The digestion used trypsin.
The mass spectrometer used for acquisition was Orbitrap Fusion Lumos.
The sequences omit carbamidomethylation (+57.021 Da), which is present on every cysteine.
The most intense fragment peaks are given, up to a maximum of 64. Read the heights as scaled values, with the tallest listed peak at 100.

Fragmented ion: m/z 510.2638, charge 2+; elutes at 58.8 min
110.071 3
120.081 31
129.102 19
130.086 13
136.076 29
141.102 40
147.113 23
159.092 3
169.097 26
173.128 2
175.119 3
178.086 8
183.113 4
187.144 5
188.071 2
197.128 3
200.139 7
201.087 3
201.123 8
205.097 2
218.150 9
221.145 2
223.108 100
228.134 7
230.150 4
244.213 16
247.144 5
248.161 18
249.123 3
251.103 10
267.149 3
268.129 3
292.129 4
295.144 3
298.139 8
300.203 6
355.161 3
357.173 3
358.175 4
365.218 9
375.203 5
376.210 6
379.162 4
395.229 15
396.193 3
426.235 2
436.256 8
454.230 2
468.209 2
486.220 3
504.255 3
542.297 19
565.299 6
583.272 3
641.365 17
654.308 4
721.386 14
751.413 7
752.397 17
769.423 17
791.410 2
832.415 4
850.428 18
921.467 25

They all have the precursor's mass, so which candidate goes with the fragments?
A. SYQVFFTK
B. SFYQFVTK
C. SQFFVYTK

Choice A, SYQVFFTK.

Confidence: near certain
Fragment assignments:
immonium F: 120.081
y1-18: 129.102
y1-17: 130.086
immonium Y: 136.076
y1: 147.113
int(QV-28): 200.139
a2: 223.108
int(QV): 228.134
y2-18: 230.150
int(VF): 247.144
y2: 248.161
int(FT): 249.123
b2: 251.103
int(FF-28): 267.149
int(YQ): 292.129
int(FF): 295.144
int(QVF): 375.203
y6-18^2: 376.210
b3: 379.162
y3: 395.229
int(FFT): 396.193
y4: 542.297
y5: 641.365
y6-18: 751.413
y6-17: 752.397
y6: 769.423